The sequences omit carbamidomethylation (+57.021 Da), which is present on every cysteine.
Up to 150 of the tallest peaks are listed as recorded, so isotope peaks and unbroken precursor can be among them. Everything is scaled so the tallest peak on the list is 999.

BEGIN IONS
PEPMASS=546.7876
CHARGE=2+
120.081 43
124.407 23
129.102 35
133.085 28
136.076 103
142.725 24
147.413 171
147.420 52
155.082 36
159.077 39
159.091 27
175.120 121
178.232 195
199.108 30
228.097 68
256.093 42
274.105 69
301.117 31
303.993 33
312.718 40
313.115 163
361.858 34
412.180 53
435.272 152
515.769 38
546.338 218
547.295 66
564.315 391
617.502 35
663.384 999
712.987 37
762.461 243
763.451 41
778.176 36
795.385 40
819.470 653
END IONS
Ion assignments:
m/z 120.081: F immonium
m/z 159.077: int(GT)
m/z 175.120: y(1)
m/z 256.093: b(3)-H2O
m/z 274.105: b(3)
m/z 313.115: b(4)-H2O
m/z 412.180: b(5)-H2O
m/z 435.272: y(3)
m/z 564.315: y(4)
m/z 663.384: y(5)
m/z 762.461: y(6)
m/z 819.470: y(7)
Proposed sequence: DGTGVVEFLR (firm, 99%)
Modifications: none | Theoretical neutral mass: 1091.5611 Da | Share of listed intensity explained: 67% | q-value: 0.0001 | Order not shown by the fragments: D1-T3, F8-L9

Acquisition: Organisms in this study: Spodoptera frugiperda and Trichoplusia ni. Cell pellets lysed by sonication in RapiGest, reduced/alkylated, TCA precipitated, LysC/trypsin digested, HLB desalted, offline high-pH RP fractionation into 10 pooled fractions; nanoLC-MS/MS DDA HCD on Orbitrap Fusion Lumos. Experimental condition: strain: High Five; material: cells; extract: tryptic peptides, high pH reversed-phase prefractionated; method: MaxQuant Andromeda peak list, HCD FTMS. The protease here was trypsin. Where isotope peaks gave a fragment's charge, it was converted to its singly charged m/z.